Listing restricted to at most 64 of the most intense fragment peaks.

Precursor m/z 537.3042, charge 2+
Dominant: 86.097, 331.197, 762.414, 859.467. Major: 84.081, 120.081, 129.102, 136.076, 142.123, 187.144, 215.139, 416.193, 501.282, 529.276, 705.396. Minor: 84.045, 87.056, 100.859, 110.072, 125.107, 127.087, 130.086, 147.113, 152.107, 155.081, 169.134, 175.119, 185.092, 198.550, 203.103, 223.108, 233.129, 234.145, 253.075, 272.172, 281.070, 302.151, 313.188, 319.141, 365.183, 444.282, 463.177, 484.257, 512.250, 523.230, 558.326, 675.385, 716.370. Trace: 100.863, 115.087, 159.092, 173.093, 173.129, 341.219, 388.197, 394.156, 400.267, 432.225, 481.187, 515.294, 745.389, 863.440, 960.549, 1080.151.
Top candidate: LTPGFNLPSK (99%)
Modified residues: none
Molecular formula: C50H80N12O14
Mass error: +2.0 ppm
Share of listed intensity explained: 68%
Protein: Macro domain-containing protein (G4V946)
Position in protein: 87-96
Order taken from the database: L1-T2
Marked peaks: 84.081 imm. K-NH3, 86.097 imm. L/I, 87.056 imm. N, 120.081 imm. F, 127.087 internal PG-CO, 129.102 y1-H2O, 130.086 y1-NH3, 147.113 y1, 155.081 internal PG, 185.092 internal PS, 187.144 a2, 215.139 b2, 234.145 y2, 302.151 internal PGF, 313.188 y3-H2O, 319.141 internal GFN, 331.197 y3, 416.193 internal PGFN, 432.225 internal GFNL, 444.282 y4, 529.276 internal PGFNL, 558.326 y5, 705.396 y6, 745.389 y7-NH3, 762.414 y7, 859.467 y8

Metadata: The material is from Schistosoma mansoni. Conditions of this sample: material: esophageal fragment; time: adult, 45 days after mouse infection. Proteolytic enzyme: trypsin.